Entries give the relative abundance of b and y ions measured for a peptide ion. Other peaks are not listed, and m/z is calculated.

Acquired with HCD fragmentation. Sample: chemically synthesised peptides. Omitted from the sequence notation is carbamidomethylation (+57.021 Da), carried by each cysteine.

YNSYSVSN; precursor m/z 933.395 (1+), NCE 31
133.061 / 652 (y1)
220.093 / 5976 (y2)
278.114 / 9999 (b2)
319.161 / 652 (y3)
365.146 / 9999 (b3)
406.193 / 870 (y4)
528.209 / 978 (b4)
569.257 / 652 (y5)
615.241 / 1087 (b5)

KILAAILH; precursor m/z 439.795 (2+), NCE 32
156.077 / 9999 (y1)
242.186 / 700 (b2)
269.161 / 5297 (y2)
355.270 / 400 (b3)
382.245 / 900 (y3)
426.307 / 200 (b4)
453.282 / 900 (y4)
497.345 / 600 (b5)
524.319 / 1500 (y5)
610.429 / 800 (b6)
637.403 / 3200 (y6)
723.513 / 200 (b7)
750.487 / 900 (y7)

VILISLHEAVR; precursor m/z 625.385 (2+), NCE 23
175.119 / 700 (y1)
213.160 / 3501 (b2)
274.187 / 300 (y2)
326.244 / 4399 (b3)
345.224 / 500 (y3)
406.225 / 400 (y7^2+)
439.328 / 1300 (b4)
462.767 / 2500 (y8^2+)
474.267 / 1000 (y4)
519.309 / 9999 (y9^2+)
526.360 / 700 (b5)
575.851 / 1600 (y10^2+)
611.326 / 3200 (y5)
639.444 / 400 (b6)
724.410 / 1600 (y6)
776.503 / 600 (b7)
811.442 / 7299 (y7)
905.545 / 400 (b8)
924.526 / 3300 (y8)
976.583 / 300 (b9)
1037.610 / 3999 (y9)
1075.651 / 600 (b10)

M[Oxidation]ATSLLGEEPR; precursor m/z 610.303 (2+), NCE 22
219.080 / 6523 (b2)
272.172 / 2391 (y2)
320.127 / 2065 (b3)
401.214 / 1739 (y3)
407.159 / 652 (b4)
501.267 / 109 (y9^2+)
520.244 / 1631 (b5)
530.257 / 978 (y4)
587.278 / 9999 (y5)
633.328 / 2391 (b6)
700.362 / 6845 (y6)
813.446 / 2174 (y7)
819.392 / 435 (b8)
900.479 / 5107 (y8)
948.434 / 870 (b9)
1001.526 / 5541 (y9)
1072.563 / 652 (y10)